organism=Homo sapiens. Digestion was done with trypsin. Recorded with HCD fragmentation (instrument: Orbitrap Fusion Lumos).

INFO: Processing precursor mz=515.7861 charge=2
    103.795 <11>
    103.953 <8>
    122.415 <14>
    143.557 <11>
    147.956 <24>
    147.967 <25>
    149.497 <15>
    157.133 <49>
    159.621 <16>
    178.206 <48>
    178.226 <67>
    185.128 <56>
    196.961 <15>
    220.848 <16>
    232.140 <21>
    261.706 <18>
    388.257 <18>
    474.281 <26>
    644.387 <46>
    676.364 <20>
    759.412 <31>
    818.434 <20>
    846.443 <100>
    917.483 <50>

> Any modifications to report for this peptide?
Yes, record a diglycine remnant of ubiquitin on K7.

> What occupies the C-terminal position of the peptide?
That is arginine (R).

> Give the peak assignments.
ion	m/z
a2	157.133
b2	185.128
y2	232.140
y3	474.281
y5	644.387
y6	759.412
y7	846.443
y8	917.483

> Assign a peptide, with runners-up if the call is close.
IASDGLK[GG]GR (high, 99%)

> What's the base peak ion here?
Identity of m/z 846.443: y7 - the last 7 residues (SDGLKGR), charge 1+.

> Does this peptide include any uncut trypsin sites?
None were missed.

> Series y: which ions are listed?
y2, y3, y5, y6, y7 and y8.

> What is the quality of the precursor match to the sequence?
The calculated m/z equals 515.7856; accordingly, the error equals +0.9 ppm.